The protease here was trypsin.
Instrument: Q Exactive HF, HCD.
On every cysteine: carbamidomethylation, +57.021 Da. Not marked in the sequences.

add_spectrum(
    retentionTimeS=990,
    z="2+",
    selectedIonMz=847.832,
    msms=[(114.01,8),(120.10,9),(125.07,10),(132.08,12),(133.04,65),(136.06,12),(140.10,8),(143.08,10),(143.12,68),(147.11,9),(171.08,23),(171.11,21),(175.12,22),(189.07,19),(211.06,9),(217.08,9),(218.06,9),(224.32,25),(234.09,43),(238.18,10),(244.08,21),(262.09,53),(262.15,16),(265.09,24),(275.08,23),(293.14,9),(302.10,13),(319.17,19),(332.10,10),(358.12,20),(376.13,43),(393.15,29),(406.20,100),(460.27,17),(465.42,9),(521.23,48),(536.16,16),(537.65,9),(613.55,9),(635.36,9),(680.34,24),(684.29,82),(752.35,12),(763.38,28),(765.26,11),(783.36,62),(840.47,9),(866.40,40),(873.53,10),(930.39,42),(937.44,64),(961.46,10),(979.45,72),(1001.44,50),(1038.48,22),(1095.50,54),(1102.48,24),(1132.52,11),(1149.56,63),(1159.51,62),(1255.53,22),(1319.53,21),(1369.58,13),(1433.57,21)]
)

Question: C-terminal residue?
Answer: R, that is, arginine.

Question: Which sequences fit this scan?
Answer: CTNCGTAM(ox)VYDSGSR [secure, 99%]

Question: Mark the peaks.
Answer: 175.12 = y1; 262.15 = y2; 319.17 = y3; 406.20 = y4; 521.23 = y5; 684.29 = y6; 783.36 = y7; 930.39 = y8; 1001.44 = y9; 1102.48 = y10; 1159.51 = y11; 1319.53 = y12; 1433.57 = y13; 262.09 = b2; 376.13 = b3; 536.16 = b4; 765.26 = b7; 866.40 = y8-CH4SO; 937.44 = y9-CH4SO; 1038.48 = y10-CH4SO; 1095.50 = y11-CH4SO; 1255.53 = y12-CH4SO; 1369.58 = y13-CH4SO; 244.08 = b2-H2O; 358.12 = b3-H2O; 133.04 = a1; 234.09 = a2; 218.06 = int CG; 275.08 = int NC; 332.10 = int NCG